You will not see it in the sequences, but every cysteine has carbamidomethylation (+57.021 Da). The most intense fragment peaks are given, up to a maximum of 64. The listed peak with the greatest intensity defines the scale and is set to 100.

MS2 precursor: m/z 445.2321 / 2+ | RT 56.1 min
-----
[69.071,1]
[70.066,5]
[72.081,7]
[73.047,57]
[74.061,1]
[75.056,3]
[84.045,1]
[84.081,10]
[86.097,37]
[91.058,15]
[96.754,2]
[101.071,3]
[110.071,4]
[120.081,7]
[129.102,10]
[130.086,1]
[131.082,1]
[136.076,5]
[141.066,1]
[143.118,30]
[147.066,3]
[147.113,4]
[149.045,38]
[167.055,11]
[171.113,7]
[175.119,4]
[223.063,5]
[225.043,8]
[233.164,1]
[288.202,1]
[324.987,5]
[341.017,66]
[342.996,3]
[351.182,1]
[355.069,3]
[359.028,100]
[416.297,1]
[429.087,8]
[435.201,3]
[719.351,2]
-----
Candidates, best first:
1. GIGNICQK (90%)
Mods: only the fixed ones
Formula: C36H64N12O12S
Precursor mass error: +1.0 ppm
Explained intensity: 23%
Backbone bonds with an ion: 3 of 7
Protein: L-serine ammonia-lyase (TRIADDRAFT_28057, B3S1X5)
Order not fixed by the main ion series: G1-I2, G3-I5, C6-Q7
Fragment ions: Q-NH3 immonium at 84.045, K-NH3 immonium at 84.081, L/I immonium at 86.097, Q immonium at 101.071, y1-H2O at 129.102, y1-NH3 at 130.086, a2 at 143.118, y1 at 147.113, b2 at 171.113, y3 at 435.201, y6 at 719.351

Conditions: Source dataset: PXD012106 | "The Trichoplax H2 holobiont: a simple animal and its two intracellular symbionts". The sample originates from Trichoplax sp. H2. Sample conditions: material: whole animals. Protein cleavage by trypsin. Fragment spectra were generated by HCD and measured on Q Exactive.